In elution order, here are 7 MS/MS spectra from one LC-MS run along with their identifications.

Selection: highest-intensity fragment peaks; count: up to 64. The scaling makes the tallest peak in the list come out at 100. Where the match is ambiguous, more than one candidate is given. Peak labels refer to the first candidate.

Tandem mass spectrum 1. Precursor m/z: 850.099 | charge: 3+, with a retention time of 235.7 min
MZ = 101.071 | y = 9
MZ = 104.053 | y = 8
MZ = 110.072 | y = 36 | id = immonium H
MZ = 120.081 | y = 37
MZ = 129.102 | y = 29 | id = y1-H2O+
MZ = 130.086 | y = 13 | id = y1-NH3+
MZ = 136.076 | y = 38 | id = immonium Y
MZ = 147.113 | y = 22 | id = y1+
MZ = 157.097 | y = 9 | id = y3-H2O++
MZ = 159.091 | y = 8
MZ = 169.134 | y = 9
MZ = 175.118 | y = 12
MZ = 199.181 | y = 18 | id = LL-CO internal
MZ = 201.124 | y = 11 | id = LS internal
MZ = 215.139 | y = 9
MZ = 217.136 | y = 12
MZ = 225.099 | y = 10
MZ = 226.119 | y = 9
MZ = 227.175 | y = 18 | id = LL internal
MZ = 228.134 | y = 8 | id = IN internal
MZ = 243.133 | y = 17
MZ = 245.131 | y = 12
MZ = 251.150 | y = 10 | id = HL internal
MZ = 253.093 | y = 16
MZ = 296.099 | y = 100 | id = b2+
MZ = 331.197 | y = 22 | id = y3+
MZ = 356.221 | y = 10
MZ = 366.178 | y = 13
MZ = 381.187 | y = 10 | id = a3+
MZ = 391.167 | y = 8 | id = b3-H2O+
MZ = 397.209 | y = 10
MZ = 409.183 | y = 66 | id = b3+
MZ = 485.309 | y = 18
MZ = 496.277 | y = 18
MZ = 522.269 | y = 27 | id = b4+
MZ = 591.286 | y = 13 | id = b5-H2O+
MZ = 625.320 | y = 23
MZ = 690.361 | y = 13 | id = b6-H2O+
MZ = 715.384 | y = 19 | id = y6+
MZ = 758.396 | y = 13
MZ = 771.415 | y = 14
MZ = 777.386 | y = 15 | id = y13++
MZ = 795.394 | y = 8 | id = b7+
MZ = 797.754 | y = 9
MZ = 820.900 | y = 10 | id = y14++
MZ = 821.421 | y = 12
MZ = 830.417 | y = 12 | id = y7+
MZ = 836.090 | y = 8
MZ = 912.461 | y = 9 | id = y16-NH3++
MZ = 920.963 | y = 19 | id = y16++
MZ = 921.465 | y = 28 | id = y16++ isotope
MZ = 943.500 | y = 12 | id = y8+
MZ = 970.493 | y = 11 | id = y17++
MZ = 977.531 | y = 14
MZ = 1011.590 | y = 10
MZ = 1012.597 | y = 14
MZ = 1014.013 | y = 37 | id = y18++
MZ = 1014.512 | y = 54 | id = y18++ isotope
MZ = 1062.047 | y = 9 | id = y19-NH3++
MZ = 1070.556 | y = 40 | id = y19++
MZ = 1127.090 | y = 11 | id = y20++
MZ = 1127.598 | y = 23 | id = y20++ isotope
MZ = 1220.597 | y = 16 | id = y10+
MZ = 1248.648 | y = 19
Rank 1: [+43.0058]-DHLLSVSLSGYINYLDRNNPSK
ID confidence: firm, 99%
Intensity explained: 68%
Cleavages seen: 14 of 21
Source protein: WD repeat-containing protein 1 (WDR1, O75083)
Location: 290-311

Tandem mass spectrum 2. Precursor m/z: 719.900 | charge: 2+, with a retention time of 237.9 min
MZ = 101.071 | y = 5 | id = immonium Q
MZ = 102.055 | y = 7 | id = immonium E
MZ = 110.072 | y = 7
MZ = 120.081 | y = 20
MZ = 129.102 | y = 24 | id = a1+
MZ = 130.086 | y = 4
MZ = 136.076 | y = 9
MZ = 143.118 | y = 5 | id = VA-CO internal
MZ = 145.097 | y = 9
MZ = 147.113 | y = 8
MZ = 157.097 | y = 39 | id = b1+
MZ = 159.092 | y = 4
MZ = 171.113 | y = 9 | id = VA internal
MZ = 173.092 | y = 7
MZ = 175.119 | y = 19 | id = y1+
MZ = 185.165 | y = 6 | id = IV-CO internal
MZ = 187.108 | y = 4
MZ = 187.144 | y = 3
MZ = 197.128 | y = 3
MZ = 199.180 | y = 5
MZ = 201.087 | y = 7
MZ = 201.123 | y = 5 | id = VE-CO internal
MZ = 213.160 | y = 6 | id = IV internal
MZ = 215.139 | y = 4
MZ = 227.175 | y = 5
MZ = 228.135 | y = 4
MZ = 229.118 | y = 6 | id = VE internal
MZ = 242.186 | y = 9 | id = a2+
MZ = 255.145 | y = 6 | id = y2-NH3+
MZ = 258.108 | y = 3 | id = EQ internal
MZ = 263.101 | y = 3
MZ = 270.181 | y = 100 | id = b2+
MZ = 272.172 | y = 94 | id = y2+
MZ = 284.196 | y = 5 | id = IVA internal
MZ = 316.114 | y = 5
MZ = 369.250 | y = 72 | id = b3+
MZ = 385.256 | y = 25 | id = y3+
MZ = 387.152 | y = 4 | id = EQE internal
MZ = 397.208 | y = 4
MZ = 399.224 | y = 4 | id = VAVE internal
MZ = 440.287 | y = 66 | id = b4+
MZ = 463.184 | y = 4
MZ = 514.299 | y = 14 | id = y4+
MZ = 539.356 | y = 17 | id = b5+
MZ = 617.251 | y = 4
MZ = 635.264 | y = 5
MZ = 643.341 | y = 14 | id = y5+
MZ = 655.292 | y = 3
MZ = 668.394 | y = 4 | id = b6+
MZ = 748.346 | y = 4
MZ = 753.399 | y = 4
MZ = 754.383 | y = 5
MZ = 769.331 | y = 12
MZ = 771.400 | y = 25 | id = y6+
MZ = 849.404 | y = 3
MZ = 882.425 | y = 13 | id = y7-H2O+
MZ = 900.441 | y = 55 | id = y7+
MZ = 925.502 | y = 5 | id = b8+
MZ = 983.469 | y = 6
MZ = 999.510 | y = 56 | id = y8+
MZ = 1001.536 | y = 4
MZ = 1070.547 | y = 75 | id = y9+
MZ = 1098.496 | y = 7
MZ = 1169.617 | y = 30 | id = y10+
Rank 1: [+43.0058]-LIVAVEQEEIPR
ID confidence: firm, 99%
Intensity explained: 82%
Cleavages seen: 11 of 11
Source protein: L-2-hydroxyglutarate dehydrogenase, mitochondrial (L2HGDH, Q9H9P8)
Location: 137-148

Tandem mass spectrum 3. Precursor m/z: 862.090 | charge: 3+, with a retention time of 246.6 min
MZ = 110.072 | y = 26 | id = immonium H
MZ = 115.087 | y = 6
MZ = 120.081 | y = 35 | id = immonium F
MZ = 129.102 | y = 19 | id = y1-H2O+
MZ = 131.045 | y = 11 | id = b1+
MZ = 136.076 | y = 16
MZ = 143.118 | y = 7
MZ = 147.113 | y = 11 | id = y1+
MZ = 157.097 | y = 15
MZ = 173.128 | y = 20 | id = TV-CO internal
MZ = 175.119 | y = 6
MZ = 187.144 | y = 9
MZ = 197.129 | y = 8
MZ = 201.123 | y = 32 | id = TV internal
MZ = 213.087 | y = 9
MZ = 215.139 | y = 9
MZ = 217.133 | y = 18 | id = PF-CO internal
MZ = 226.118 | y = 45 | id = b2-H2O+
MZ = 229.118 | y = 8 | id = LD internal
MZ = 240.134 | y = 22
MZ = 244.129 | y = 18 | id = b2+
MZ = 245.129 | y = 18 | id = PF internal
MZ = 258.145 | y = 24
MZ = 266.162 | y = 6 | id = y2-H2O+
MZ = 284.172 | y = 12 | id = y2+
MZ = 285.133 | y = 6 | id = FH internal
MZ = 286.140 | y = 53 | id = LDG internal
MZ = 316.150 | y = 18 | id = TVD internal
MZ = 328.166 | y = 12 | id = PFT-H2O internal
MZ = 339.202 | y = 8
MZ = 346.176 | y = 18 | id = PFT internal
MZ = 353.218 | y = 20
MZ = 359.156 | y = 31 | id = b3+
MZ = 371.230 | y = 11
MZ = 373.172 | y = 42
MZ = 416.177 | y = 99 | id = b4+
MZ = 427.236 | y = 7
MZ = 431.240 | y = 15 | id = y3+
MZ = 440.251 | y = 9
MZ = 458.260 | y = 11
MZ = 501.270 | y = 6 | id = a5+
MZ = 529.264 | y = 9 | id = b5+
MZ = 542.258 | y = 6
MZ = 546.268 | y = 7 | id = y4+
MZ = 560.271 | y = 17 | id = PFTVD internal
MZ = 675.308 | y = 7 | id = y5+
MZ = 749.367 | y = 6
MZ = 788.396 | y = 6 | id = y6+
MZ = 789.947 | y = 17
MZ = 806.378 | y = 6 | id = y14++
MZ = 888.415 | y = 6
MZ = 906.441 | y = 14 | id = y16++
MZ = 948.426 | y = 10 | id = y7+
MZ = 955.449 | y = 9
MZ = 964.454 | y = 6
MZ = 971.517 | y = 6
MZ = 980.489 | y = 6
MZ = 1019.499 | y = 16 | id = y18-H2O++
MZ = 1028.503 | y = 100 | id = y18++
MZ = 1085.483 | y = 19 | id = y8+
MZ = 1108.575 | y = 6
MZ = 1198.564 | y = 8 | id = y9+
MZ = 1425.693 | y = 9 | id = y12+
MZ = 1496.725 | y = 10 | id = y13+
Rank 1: [+43.0058]-SLDGIPFTVDAGGLIHC[+57.0215]IEDFHK
ID confidence: firm, 99%
Intensity explained: 72%
Cleavages seen: 18 of 22
Source protein: Lipoma-preferred partner (LPP, Q93052)
Location: 508-530

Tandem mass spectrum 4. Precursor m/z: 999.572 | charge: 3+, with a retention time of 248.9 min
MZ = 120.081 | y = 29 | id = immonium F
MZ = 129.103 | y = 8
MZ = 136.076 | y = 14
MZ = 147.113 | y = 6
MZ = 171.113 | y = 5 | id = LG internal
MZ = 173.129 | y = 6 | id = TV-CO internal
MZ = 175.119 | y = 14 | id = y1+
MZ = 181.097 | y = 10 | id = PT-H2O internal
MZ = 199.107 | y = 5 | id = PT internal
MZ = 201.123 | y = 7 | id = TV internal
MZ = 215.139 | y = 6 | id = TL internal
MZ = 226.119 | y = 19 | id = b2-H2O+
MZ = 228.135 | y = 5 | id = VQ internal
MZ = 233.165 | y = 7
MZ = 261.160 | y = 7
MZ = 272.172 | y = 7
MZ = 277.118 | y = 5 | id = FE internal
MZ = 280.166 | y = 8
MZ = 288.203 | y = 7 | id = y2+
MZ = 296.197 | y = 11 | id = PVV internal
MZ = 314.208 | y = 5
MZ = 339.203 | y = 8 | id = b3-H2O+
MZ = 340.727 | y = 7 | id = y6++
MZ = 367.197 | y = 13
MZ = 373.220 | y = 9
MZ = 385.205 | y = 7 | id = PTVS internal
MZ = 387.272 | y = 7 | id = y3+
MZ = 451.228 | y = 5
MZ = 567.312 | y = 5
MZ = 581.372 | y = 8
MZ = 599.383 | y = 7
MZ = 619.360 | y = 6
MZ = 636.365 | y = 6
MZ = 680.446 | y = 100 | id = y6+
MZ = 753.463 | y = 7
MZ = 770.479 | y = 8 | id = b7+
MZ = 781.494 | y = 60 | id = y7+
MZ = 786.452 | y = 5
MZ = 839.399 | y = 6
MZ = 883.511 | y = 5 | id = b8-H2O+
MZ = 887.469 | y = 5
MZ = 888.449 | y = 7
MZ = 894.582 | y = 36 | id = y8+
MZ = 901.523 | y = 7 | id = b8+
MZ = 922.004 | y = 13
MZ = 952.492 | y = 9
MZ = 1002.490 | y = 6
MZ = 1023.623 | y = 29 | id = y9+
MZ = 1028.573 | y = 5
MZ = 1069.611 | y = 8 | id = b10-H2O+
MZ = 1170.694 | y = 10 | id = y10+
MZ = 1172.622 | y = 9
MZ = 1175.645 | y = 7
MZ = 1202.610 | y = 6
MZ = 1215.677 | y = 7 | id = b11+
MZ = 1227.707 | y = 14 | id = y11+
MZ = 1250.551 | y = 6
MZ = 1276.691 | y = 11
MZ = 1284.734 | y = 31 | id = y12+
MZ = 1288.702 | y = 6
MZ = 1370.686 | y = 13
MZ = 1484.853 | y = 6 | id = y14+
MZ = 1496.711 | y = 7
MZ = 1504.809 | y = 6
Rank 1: [+43.0058]-VTLATLKMSVQPTVSLGGFEITPPVVLR
ID confidence: good, 85%
Close rivals: VTLATLK[+43.0058]MSVQPTVSLGGFEITPPVVLR (speculative, 10%)
The fragments leave the site open.
Intensity explained: 65%
Cleavages seen: 14 of 27
Source protein: Nucleophosmin (NPM1, P06748)
Location: 74-101

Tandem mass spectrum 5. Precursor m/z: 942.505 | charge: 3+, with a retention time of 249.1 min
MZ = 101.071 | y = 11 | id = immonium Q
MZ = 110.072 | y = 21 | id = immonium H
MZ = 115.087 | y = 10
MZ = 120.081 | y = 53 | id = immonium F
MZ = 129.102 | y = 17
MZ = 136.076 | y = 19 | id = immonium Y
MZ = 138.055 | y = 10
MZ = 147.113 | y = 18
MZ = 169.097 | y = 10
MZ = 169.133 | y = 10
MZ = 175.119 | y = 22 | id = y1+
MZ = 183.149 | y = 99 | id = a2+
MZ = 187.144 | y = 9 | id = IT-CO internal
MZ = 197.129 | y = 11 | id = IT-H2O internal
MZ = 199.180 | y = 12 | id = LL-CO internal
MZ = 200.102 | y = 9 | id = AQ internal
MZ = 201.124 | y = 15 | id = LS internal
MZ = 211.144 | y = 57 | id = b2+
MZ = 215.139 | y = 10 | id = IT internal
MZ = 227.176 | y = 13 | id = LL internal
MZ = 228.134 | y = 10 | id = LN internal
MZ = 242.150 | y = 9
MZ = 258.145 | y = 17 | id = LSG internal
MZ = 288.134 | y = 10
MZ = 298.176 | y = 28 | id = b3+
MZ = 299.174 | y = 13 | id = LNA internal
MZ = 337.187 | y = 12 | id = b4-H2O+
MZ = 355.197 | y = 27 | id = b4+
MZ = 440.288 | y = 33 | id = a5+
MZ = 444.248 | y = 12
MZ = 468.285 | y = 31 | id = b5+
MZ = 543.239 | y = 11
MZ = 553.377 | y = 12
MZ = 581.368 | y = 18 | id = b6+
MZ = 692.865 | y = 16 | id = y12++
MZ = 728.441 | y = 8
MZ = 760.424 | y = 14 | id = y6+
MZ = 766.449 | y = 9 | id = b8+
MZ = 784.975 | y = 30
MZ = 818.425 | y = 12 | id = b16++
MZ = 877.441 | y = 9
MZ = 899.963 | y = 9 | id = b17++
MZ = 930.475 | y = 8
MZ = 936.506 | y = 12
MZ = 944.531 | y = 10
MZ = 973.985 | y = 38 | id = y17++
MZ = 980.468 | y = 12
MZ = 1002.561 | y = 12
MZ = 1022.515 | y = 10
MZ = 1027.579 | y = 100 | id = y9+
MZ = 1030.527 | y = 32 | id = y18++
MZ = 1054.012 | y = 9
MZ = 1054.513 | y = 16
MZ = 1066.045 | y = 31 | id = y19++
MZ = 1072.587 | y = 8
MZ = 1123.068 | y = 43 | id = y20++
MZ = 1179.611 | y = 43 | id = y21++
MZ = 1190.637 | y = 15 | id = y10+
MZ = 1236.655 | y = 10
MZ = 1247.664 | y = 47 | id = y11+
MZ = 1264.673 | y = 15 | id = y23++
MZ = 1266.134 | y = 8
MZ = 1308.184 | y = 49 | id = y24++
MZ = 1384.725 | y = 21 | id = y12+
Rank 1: PLSGLLNALAQDTFHGYPGITEELLR
ID confidence: firm, 99%
Intensity explained: 78%
Cleavages seen: 14 of 25
Source protein: COMM domain-containing protein 1 (COMMD1, Q8N668)
Location: 11-36

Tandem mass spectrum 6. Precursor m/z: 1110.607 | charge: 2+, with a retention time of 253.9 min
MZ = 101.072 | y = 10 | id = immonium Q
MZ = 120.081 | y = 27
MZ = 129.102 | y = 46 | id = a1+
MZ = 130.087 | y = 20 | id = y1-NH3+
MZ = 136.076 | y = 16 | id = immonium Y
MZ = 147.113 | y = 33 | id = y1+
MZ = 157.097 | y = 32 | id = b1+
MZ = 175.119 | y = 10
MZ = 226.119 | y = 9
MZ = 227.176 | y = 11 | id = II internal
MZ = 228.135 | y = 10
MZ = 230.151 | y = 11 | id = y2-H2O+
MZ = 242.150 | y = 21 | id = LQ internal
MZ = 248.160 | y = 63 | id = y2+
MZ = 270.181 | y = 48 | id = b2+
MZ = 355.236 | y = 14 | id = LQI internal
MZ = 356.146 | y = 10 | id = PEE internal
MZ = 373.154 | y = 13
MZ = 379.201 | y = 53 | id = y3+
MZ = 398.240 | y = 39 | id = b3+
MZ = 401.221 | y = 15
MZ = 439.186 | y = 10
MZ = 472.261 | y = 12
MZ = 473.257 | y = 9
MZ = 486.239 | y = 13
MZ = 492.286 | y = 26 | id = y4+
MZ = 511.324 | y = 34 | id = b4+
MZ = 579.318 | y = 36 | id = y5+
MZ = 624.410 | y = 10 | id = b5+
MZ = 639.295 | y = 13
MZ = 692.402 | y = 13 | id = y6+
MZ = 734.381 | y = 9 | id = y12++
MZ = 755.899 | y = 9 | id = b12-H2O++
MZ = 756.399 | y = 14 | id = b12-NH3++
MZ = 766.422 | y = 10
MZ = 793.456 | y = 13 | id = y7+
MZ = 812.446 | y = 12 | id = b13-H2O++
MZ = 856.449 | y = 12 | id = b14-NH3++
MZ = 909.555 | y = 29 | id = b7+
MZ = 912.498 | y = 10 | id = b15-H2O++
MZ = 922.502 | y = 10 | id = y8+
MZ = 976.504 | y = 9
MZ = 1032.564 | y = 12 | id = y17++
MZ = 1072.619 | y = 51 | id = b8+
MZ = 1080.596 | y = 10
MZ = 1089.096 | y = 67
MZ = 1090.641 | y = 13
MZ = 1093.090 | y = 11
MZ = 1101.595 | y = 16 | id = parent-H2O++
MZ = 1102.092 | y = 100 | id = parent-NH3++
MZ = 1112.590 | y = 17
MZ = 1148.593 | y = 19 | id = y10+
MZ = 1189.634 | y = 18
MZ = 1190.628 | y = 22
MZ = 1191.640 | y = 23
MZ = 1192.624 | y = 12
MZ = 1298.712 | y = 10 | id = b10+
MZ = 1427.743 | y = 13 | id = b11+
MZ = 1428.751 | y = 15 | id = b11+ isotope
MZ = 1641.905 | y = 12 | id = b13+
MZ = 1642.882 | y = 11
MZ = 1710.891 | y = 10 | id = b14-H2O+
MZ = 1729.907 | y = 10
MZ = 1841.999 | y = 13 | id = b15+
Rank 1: [+43.0058]-LLQIIERYPEETLSLMTK
ID confidence: firm, 99%
Intensity explained: 71%
Cleavages seen: 16 of 17
Source protein: DNA-dependent protein kinase catalytic subunit (PRKDC, P78527)
Location: 3468-3485

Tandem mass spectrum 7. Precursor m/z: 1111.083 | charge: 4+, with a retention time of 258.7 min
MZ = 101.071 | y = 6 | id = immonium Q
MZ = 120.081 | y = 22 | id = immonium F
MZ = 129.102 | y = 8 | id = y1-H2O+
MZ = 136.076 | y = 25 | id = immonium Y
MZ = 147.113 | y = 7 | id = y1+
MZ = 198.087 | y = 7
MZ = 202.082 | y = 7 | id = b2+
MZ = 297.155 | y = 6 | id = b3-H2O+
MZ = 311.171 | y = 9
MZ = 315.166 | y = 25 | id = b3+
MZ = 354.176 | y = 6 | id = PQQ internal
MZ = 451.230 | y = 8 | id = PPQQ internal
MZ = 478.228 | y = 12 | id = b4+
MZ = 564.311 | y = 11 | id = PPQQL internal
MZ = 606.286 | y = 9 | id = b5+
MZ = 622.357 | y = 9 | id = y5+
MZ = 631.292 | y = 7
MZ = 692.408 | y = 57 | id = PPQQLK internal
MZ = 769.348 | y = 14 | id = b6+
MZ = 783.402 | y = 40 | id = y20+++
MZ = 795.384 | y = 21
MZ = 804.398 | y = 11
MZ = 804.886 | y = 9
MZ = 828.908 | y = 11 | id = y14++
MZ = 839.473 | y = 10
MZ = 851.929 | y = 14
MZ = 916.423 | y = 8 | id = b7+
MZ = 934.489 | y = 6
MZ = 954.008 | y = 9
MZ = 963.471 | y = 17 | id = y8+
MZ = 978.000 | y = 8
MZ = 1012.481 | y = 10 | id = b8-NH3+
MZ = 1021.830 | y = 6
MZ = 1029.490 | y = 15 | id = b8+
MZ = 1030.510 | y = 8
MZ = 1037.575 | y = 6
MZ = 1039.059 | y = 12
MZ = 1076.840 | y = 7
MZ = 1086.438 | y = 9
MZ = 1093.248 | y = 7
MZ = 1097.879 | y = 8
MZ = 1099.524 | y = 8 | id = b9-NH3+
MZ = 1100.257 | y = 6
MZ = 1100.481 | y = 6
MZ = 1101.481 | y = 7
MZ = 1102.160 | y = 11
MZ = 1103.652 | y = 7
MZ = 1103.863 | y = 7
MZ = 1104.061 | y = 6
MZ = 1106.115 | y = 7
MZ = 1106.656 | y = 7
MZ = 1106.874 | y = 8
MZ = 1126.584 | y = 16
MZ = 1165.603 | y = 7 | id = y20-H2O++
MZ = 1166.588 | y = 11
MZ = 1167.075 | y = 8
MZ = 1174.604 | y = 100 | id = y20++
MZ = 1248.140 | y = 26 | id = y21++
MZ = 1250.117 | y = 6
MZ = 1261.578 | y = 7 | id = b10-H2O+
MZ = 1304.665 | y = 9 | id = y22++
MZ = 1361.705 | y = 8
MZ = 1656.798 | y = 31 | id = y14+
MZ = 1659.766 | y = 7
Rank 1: NSLYQYFLSYLQSLLLFPPQQLKPPPELC[+57.0215]PEDINTFK
ID confidence: good, 90%
Intensity explained: 63%
Cleavages seen: 14 of 36
Source protein: MICOS complex subunit MIC60 (IMMT, Q16891)
Location: 653-689

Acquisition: Sample organism: Homo sapiens. Sample details: material: cell line; strain: SNU119. Digested with trypsin. Dissociation method: HCD.